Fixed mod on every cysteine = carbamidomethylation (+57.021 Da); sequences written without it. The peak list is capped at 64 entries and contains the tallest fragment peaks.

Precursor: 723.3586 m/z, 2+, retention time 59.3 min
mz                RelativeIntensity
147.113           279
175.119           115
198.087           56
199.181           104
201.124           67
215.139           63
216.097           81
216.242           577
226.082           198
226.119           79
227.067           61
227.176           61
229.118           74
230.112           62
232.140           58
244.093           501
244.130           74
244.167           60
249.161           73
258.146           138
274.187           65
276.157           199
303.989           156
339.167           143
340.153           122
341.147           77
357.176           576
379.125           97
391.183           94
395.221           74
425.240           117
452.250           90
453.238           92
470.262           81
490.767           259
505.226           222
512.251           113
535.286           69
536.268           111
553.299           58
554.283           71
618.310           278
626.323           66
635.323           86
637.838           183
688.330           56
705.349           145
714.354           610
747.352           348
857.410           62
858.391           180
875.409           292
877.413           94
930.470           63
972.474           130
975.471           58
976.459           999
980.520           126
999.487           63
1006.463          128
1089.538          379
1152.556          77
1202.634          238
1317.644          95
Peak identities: {"147.113": "y(1)", "199.181": "int. LL-CO", "201.124": "int. DL-CO", "215.139": "int. LT", "216.097": "a(2)", "226.082": "b(2)-H2O", "227.067": "b(2)-NH3", "227.176": "int. LL", "229.118": "int. DL", "230.112": "int. TQ", "244.093": "b(2)", "258.146": "y(2)-H2O", "276.157": "y(2)", "339.167": "b(3)-H2O", "340.153": "b(3)-NH3", "357.176": "b(3)", "391.183": "y(3)", "452.250": "b(4)-H2O", "453.238": "b(4)-NH3", "470.262": "b(4)", "505.226": "y(4)", "536.268": "y(9)-H2O(2+)", "553.299": "b(5)-H2O", "554.283": "b(5)-NH3", "618.310": "y(5)", "714.354": "precursor-H2O(2+)", "747.352": "y(6)", "857.410": "y(7)-H2O", "858.391": "y(7)-NH3", "875.409": "y(7)", "976.459": "y(8)", "1089.538": "y(9)", "1152.556": "b(10)-H2O", "1202.634": "y(10)", "1317.644": "y(11)"}
Candidate: QDLLTQELNDEK
Confidence: 0.99
PTMs: none
Molecular formula: C60H100N16O25
Matched intensity: 68%

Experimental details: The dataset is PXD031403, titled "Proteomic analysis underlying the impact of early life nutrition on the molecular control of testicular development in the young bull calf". Sample organism: Bos taurus. Sample conditions: material: testes parenchyma. The digest was prepared with trypsin. Fragment spectra were generated by HCD and measured on Q Exactive.